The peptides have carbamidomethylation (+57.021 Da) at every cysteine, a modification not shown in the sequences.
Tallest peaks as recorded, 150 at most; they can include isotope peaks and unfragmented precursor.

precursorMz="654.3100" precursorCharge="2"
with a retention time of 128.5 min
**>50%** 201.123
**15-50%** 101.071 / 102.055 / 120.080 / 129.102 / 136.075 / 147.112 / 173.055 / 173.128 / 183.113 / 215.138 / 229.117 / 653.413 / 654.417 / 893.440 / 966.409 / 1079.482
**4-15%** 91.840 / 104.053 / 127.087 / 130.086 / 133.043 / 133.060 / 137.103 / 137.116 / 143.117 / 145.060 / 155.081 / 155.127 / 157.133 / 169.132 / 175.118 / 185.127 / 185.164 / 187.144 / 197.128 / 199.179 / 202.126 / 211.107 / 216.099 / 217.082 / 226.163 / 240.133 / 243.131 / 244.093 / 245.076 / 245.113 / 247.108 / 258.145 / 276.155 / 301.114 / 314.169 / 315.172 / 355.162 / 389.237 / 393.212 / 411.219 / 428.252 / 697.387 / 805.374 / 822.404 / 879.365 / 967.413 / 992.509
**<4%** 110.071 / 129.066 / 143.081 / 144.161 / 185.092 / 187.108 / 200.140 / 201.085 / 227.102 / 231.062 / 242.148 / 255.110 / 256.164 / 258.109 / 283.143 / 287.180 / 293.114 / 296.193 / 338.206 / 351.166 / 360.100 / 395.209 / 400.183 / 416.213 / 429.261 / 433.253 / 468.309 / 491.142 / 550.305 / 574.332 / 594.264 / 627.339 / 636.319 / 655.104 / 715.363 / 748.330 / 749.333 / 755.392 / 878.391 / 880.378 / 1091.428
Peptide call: EVLSMDDEIQ(deam)K
Match probability: 90%
Molecular formula: C54H90N12O23S
Monoisotopic mass: 1306.5962 Da
Mass error: +7.0 ppm
Cleavages seen: 7 of 10
Taxon: Homo sapiens
Residues the ladder does not order: E1-V2, D6-E8
Fragment assignments: y1 = 147.112 | y2 = 276.155 | y3 = 389.237 | y6 = 748.330 | y7 = 879.365 | y8 = 966.409 | y9 = 1079.482 | b2 = 229.117 | y1-H2O = 129.102 | y1-NH3 = 130.086 | y2-H2O = 258.145 | b2-H2O = 211.107 | b4-H2O = 411.219 | a1 = 102.055 | a2 = 201.123 | DDE internal = 360.100 | MDDE internal = 491.142 | Imm-M = 104.053 | a2 M+1 = 202.126 | y8 M+1 = 967.413

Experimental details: Derived from Homo sapiens. Sample details: method: SILAC spike-in standard, Q Exactive LC-MS/MS. Peptides were produced with trypsin as the protease. MS2 fragmentation method: HCD.